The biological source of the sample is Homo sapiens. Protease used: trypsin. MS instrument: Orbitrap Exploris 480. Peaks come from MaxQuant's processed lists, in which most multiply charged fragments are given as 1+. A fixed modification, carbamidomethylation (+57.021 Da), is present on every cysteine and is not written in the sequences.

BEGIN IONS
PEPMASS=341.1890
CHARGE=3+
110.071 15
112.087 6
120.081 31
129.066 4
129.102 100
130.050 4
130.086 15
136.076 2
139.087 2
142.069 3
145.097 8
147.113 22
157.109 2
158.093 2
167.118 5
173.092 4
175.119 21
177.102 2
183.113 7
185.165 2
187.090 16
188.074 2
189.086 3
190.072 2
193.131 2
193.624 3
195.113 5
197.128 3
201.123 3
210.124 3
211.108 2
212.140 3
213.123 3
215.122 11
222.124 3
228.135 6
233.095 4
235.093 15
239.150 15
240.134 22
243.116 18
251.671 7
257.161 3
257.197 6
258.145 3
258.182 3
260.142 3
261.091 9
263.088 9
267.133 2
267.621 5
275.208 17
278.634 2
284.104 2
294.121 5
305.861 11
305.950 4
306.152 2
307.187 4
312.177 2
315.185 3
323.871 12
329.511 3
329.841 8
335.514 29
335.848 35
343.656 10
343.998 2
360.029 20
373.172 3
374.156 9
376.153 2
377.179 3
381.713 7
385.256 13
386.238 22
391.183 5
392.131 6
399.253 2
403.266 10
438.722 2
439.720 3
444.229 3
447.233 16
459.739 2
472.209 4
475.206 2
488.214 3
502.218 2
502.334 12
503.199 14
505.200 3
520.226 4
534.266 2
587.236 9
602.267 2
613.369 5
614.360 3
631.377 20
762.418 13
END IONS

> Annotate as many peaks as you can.
- 147.113: y(1) +K
- 275.208: y(2) +K
- 403.266: y(3) +Q
- 502.334: y(4) +V
- 251.671: y(4)(2+)
- 631.377: y(5) +E
- 762.418: y(6) +M
- 381.713: y(6)(2+)
- 447.233: y(7)(2+) +M
- 260.142: b(2) +KM
- 391.183: b(3) +M
- 520.226: b(4) +E
- 129.102: y(1)-H2O
- 130.086: y(1)-NH3
- 257.197: y(2)-H2O
- 258.182: y(2)-NH3
- 385.256: y(3)-H2O
- 386.238: y(3)-NH3
- 193.624: y(3)-NH3(2+)
- 613.369: y(5)-H2O
- 307.187: y(5)-H2O(2+)
- 438.722: y(7)-NH3(2+)
- 243.116: b(2)-NH3
- 373.172: b(3)-H2O
- 374.156: b(3)-NH3
- 187.090: b(3)-H2O(2+)
- 502.218: b(4)-H2O
- 503.199: b(4)-NH3
- 602.267: b(5)-NH3
- 335.514: precursor-NH3(3+)
- 392.131: int. MME
- 488.214: int. MEVQ
- 335.848: precursor-NH3(3+)+i

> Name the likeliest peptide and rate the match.
KMMEVQKK (0.99)